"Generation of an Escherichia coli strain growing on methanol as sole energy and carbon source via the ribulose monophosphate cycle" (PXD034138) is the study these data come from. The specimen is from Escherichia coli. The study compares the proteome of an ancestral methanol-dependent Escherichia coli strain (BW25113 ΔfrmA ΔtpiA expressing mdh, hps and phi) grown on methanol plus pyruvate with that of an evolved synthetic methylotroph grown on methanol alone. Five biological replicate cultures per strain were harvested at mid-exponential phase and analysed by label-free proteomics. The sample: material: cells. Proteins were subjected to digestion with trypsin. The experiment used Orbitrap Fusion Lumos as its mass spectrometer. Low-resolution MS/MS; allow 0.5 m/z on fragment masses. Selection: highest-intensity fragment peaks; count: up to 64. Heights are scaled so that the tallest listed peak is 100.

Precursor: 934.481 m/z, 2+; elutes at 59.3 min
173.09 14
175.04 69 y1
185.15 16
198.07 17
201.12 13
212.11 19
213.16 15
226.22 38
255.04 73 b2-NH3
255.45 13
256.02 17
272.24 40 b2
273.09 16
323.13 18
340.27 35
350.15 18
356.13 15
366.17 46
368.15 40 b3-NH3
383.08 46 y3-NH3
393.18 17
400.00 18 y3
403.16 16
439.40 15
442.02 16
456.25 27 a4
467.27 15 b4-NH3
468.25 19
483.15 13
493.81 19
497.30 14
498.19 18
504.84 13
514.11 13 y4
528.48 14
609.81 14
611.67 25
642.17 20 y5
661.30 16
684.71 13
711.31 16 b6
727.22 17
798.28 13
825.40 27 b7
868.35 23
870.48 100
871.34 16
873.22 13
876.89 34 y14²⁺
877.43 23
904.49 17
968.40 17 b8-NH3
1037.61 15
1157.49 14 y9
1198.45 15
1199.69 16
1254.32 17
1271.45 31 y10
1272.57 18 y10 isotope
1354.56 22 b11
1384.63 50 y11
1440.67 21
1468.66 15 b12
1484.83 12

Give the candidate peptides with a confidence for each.
- DRIVLNNC(+57.02)QLQNPQR | 99%

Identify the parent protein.
Membrane-bound lysozyme inhibitor of C-type lysozyme (mliC, P28224), residues 95 to 109.

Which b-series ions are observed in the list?
b2, b6, b7, b11 and b12.

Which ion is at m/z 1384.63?
The ion y11 gives the peak at m/z 1384.63; it corresponds to the last 11 residues (LNNCQLQNPQR), charge 1+.

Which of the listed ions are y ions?
y1, y3, y4, y5, y9, y10, y11 and y14.